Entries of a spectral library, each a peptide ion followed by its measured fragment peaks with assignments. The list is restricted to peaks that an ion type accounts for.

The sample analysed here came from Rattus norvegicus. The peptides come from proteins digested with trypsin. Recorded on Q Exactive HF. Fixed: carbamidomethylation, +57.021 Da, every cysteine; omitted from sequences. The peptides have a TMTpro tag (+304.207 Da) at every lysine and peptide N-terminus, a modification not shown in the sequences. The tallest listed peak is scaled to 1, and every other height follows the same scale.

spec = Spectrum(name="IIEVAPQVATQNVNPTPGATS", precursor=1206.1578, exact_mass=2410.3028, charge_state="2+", MZ=np.array([155.082, 171.113, 199.108, 212.103, 214.119, 226.119, 230.114, 299.172, 305.215, 313.151, 317.146, 325.187, 327.166, 390.304, 396.224, 414.198, 418.299, 424.219, 432.209, 525.266, 531.383, 533.257, 612.298, 625.331, 630.310, 632.431, 660.426, 731.499, 744.353, 759.494, 802.535, 830.531, 1055.643, 1126.719, 1154.711, 1225.748, 1308.787, 1326.797, 1436.844, 1454.855, 1550.882, 1568.898, 1649.954, 1667.966, 1764.987, 1782.009]), abundance=np.array([0.076, 0.023, 0.027, 0.057, 0.020, 0.227, 0.025, 0.024, 0.024, 0.027, 0.024, 0.054, 0.139, 0.046, 0.056, 0.114, 0.159, 0.029, 0.739, 0.023, 0.114, 0.045, 0.039, 0.023, 0.160, 0.022, 0.252, 0.037, 0.079, 0.436, 0.026, 1.000, 0.193, 0.034, 0.250, 0.173, 0.029, 0.078, 0.030, 0.043, 0.027, 0.116, 0.022, 0.139, 0.033, 0.051]), label=["int. PG", "int. VA", "int. PT", "int. NP", "int. NV", "int. PQ", "int. TQ", "int. QVA", "whole tag", "int. NPT", "y4-H2O", "int. PQV", "int. TPGA", "a1", "int. VAPQ", "y5-H2O", "b1", "int. PTPGA", "y5", "int. PTPGAT", "b2", "y6", "y7-H2O", "int. PQVATQ", "y7", "a3", "b3", "a4", "y8", "b4", "a5", "b5", "b7", "a8", "b8", "b9", "b10-H2O", "b10", "b11-H2O", "b11", "b12-H2O", "b12", "b13-H2O", "b13", "b14-NH3", "b14"])
P(correct): 99%

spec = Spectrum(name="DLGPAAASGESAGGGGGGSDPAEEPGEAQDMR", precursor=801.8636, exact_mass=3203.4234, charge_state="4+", MZ=np.array([141.102, 155.082, 169.097, 175.119, 187.071, 256.093, 259.092, 274.104, 284.123, 298.139, 306.160, 420.242, 421.187, 427.182, 533.326, 549.245, 590.347, 598.250, 620.282, 687.400, 730.443, 749.325, 758.437, 806.347, 829.474, 886.374, 900.512, 903.399, 969.533, 987.544, 1014.430, 1026.555, 1032.442, 1044.566, 1143.472, 1155.598, 1161.483, 1173.608, 1232.524, 1242.630, 1260.639, 1311.561, 1313.667, 1329.574, 1331.685, 1857.859]), abundance=np.array([0.043, 0.020, 0.056, 0.036, 0.033, 0.026, 0.025, 0.036, 0.027, 0.066, 0.178, 0.055, 0.025, 0.071, 0.058, 0.036, 0.268, 0.037, 0.105, 0.175, 0.041, 0.039, 0.512, 0.122, 0.548, 0.027, 0.367, 1.000, 0.051, 0.129, 0.045, 0.052, 0.179, 0.046, 0.029, 0.028, 0.120, 0.077, 0.050, 0.034, 0.035, 0.029, 0.020, 0.302, 0.020, 0.022]), label=["int. PA-CO", "int. GP", "int. PA", "y1", "int. GE", "int. SGE-H2O", "int. EE", "int. SGE", "int. DPA", "int. PAE", "y2", "b1", "y3", "int. PAEE", "b2", "y4", "b3", "int. PGEAQD", "y5", "b4", "a5", "y6", "b5", "y7", "b6", "y8-NH3", "b7", "y8", "b8-H2O", "b8", "y9-H2O", "b9-H2O", "y9", "b9", "y10-H2O", "b10-H2O", "y10", "b10", "y11", "b11-H2O", "b11", "y12-H2O", "b12-H2O", "y12", "b12", "b20-H2O"])
P(correct): 99%

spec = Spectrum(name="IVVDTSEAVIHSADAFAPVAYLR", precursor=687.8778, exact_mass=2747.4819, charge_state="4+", MZ=np.array([110.071, 120.081, 136.076, 175.119, 305.214, 334.140, 418.299, 517.367, 522.304, 616.436, 621.372, 718.425, 731.463, 789.461, 901.529, 1030.572, 1048.585, 1119.622, 1218.693, 1280.666, 1331.775, 1417.725, 1468.835, 1555.865, 1608.888, 1723.921, 1741.929, 1812.966, 1932.039, 1960.037, 2031.074]), abundance=np.array([0.169, 0.922, 0.084, 0.097, 0.088, 0.181, 0.188, 0.162, 0.309, 0.096, 0.213, 1.000, 0.304, 0.132, 0.128, 0.074, 0.063, 0.190, 0.178, 0.077, 0.127, 0.064, 0.138, 0.138, 0.064, 0.061, 0.650, 0.483, 0.082, 0.107, 0.063]), label=["imm H", "imm F", "imm Y", "y1", "whole tag", "int. DAF", "b1", "b2", "y4", "b3", "y5", "y6", "b4", "y7", "b6-H2O", "b7-H2O", "b7", "b8", "b9", "y12", "b10", "y13", "b11", "b12", "b13-H2O", "b14-H2O", "b14", "b15", "a16", "b16", "b17"])
P(correct): 95%

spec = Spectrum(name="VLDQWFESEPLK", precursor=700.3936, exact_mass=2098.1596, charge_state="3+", MZ=np.array([120.081, 159.092, 183.149, 199.071, 211.144, 217.082, 244.093, 249.123, 277.118, 305.215, 306.160, 334.154, 346.140, 364.150, 376.288, 404.283, 451.320, 463.197, 517.367, 564.404, 632.394, 643.447, 661.457, 732.457, 760.452, 772.489, 790.499, 877.531, 918.537, 929.506, 946.532, 988.564, 1006.574, 1065.606, 1093.600, 1153.641, 1222.643, 1291.665, 1309.677, 1438.716]), abundance=np.array([0.367, 0.539, 0.079, 0.041, 0.023, 0.024, 0.017, 0.030, 0.071, 0.043, 0.027, 0.020, 0.064, 0.013, 0.032, 0.139, 0.375, 0.011, 0.105, 0.195, 0.295, 0.012, 0.938, 0.073, 1.000, 0.033, 0.030, 0.080, 0.151, 0.037, 0.436, 0.018, 0.043, 0.020, 0.068, 0.011, 0.047, 0.021, 0.014, 0.015]), label=["imm F", "imm W", "int. PL-CO", "int. ES-H2O", "int. PL", "int. ES", "int. DQ", "int. FE-CO", "int. FE", "whole tag", "int. WF-CO", "int. WF", "int. FES-H2O", "int. FES", "a1", "b1", "y1", "int. WFE", "b2", "y2", "b3", "y3-H2O", "y3", "a4", "b4", "y4-H2O", "y4", "y5", "a5", "b5-NH3", "b5", "y6-H2O", "y6", "a6", "b6", "y7", "b7", "b8-H2O", "b8", "b9"])
P(correct): 99%

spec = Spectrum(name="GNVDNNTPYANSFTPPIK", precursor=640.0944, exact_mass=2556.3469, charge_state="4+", MZ=np.array([120.081, 136.076, 183.149, 211.144, 216.098, 233.129, 261.124, 305.215, 332.161, 362.236, 446.204, 451.320, 476.280, 533.236, 547.352, 564.404, 575.348, 661.457, 690.375, 712.403, 758.510, 804.417, 859.557, 901.434, 918.460, 991.514, 1001.492, 1019.508, 1261.603, 1332.642]), abundance=np.array([0.204, 0.042, 0.075, 0.026, 0.023, 0.086, 0.068, 0.071, 0.060, 0.031, 0.047, 0.446, 0.179, 0.031, 0.032, 0.145, 0.151, 0.543, 0.205, 0.152, 1.000, 0.148, 0.052, 0.047, 0.189, 0.037, 0.069, 0.250, 0.041, 0.028]), label=["imm F", "imm Y", "int. PI-CO", "int. PI", "int. NT", "int. PY-CO", "int. PY", "whole tag", "int. PYA", "b1", "int. PYAN", "y1", "b2", "int. PYANS", "a3", "y2", "b3", "y3", "b4", "y10-H2O 2+", "y4", "b5", "y5", "b6-NH3", "b6", "a7", "b7-H2O", "b7", "b9-H2O", "b10-H2O"])
P(correct): 99%